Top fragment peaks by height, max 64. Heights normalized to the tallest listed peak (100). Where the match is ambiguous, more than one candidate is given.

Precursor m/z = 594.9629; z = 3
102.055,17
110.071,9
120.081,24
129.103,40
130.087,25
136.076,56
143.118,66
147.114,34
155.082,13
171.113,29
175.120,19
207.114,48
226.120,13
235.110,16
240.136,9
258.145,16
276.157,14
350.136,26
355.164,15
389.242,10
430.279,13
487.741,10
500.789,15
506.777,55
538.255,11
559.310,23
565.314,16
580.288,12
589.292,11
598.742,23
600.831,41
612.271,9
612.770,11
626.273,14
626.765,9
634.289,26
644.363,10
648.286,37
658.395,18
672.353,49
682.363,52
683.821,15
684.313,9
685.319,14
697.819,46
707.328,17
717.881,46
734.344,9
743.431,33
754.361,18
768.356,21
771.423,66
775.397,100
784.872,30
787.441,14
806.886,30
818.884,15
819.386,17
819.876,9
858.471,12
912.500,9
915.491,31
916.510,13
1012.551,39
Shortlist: {"AVAQGAPTPESTFVLEK with a calcium ion in place of two protons (+37.947 Da); the site is not settled": 0.40}
Observed mass: 1781.867 Da
Interpreted peaks: [(143.118, "a2"), (129.103, "y1-H2O"), (147.114, "y1"), (806.886, "y15(2+)"), (171.113, "b2"), (130.087, "y1-NH3"), (120.081, "imm F"), (102.055, "imm E"), (258.145, "y2-H2O"), (276.157, "y2"), (226.120, "int(GAP)"), (538.255, "y15(3+)"), (389.242, "y3")]

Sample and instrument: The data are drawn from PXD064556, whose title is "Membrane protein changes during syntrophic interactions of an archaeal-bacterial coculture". Species in the dataset: Nitratidesulfovibrio vulgaris str. Hildenborough and Methanococcus maripaludis S2. Sample details: material: whole cells; medium: CCMA medium, anaerobic, 37 °C; time: stationary phase. Digestion was done with trypsin. Run on Orbitrap Exploris 480, fragmented with HCD.